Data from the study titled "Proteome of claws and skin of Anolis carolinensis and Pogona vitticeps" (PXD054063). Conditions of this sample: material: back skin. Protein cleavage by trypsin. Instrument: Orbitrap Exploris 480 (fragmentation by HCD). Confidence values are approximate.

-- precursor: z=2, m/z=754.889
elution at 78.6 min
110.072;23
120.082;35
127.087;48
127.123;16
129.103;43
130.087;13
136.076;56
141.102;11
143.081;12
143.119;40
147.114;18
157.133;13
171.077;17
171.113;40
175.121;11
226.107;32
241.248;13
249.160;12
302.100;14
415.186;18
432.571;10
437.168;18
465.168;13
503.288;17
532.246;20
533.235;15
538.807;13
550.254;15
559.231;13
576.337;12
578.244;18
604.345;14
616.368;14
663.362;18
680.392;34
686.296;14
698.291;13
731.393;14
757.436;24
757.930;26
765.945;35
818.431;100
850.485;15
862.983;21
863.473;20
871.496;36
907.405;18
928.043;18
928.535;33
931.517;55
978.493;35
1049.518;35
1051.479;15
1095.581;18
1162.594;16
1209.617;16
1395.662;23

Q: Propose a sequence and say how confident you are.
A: IGEDYISDLDQLK (very likely, 90%)

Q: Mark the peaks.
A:
129.103,y1-H2O+
130.087,y1-NH3+
136.076,Imm-Y
143.119,a2+
147.114,y1+
171.113,b2+
302.100,int(GED)
415.186,b4+
465.168,int(GEDY)
503.288,y4+
550.254,a5+
578.244,b5+
616.368,y5+
731.393,y6+
818.431,y7+
931.517,y8+
1209.617,y10+
1395.662,y12+

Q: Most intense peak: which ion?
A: The peak at m/z 818.431 belongs to y7+, i.e. the last 7 residues (SDLDQLK), charge 1+.

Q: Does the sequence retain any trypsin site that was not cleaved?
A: None were missed.

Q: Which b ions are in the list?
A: b2, b4 and b5.